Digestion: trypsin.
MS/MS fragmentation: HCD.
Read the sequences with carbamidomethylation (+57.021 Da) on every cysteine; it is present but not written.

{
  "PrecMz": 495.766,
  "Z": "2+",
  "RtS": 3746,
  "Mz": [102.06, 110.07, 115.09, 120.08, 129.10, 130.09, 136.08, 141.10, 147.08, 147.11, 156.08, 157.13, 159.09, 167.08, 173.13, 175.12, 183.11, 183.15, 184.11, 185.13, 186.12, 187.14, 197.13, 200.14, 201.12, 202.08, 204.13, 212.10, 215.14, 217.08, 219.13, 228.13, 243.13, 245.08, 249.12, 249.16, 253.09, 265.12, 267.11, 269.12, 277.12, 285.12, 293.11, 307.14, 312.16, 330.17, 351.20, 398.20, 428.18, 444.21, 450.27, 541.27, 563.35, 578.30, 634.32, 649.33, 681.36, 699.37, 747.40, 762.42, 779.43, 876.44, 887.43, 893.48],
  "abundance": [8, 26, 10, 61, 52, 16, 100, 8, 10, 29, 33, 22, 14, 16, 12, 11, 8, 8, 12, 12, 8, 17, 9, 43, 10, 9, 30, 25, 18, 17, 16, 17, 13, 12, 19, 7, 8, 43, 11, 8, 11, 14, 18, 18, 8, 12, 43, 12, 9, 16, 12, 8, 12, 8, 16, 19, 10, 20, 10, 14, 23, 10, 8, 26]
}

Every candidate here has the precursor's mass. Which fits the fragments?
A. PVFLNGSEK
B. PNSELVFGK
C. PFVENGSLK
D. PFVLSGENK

B.

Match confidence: high, 99%
Ion assignments: 120.08 (immonium F), 129.10 (y1-18), 351.20 (y3), 204.13 (y2), 147.11 (y1), 893.48 (y8), 212.10 (b2), 779.43 (y7), 444.21 (internal NSEL), 130.09 (y1-17), 563.35 (y5), 184.11 (a2), 330.17 (internal SEL), 450.27 (y4), 876.44 (y8-17), 428.18 (b4), 102.06 (immonium E), 312.16 (internal SEL-18), 186.12 (y2-18), 541.27 (b5)